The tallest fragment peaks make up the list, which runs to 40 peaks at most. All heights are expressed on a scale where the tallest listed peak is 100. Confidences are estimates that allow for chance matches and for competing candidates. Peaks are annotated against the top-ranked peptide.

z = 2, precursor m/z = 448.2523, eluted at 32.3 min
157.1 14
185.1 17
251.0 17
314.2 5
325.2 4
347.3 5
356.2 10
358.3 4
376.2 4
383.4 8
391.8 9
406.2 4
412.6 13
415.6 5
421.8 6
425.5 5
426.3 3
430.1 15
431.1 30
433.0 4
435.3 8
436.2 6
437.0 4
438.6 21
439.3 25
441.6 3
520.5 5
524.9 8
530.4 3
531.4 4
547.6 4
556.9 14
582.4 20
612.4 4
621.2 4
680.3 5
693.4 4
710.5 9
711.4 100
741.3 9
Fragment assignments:
  325.2 y3
  582.4 y5
  711.4 y6
  356.2 y6++
  412.6 y7++
  185.1 b2
  314.2 b3
  741.3 b7
  693.4 y6-H2O
  157.1 a2
  439.3 parent-H2O++
Match: ALEQEGIK[+8.0142] - 0.99
Mods: a heavy SILAC label on K8 | Monoisotopic mass: 894.4902 Da | Share of listed intensity explained: 50% | Backbone bonds with an ion: 5 of 7 | Source protein: Phosphoglucosamine mutase (glmM, A6QJ02) | Location: 295-302 | Taxon: Staphylococcus aureus

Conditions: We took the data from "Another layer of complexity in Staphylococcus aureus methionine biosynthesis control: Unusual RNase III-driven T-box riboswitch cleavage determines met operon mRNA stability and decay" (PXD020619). Biological source: Staphylococcus aureus subsp. aureus str. Newman. Digest: trypsin. Spectra were acquired by CID fragmentation. Fragments were measured at unit resolution, so match them within 0.5 m/z.